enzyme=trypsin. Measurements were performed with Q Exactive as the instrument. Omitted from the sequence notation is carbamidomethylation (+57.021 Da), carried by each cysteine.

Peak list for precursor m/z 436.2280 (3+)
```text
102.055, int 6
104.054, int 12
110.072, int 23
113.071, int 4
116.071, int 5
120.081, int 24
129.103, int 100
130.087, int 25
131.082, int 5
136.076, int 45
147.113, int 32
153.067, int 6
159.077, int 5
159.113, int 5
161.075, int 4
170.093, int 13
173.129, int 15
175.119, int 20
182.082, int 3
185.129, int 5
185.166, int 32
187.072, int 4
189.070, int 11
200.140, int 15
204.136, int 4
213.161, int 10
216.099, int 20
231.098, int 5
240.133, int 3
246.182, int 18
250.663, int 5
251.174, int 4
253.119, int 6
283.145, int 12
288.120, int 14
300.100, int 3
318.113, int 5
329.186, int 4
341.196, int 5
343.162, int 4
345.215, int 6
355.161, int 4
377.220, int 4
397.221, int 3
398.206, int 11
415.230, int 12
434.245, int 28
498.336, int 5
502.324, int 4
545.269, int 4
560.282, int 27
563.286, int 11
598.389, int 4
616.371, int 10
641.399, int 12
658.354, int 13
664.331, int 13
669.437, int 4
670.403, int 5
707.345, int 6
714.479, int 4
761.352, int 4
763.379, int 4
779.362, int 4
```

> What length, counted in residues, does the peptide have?
12 residues long.

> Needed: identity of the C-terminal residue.
Residue: lysine (K).

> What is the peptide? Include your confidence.
AKTNLDTEGMVK
Assignment confidence: 99%
Other candidates: none

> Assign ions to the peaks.
147.11 -> y1, 246.18 -> y2, 377.22 -> y3, 434.25 -> y4, 563.29 -> y5, 664.33 -> y6, 779.36 -> y7, 200.14 -> b2, 415.23 -> b4, 129.10 -> y1-18, 130.09 -> y1-17, 545.27 -> y5-18, 761.35 -> y7-18, 397.22 -> b4-18, 398.21 -> b4-17, 288.12 -> int(TEG), 300.10 -> int(EGM-18), 318.11 -> int(EGM), 343.16 -> int(NLD), 102.06 -> imm(E), 104.05 -> imm(M)

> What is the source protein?
Dihydrolipoyl dehydrogenase (NCU02407, Q7S477), residues 425 to 436.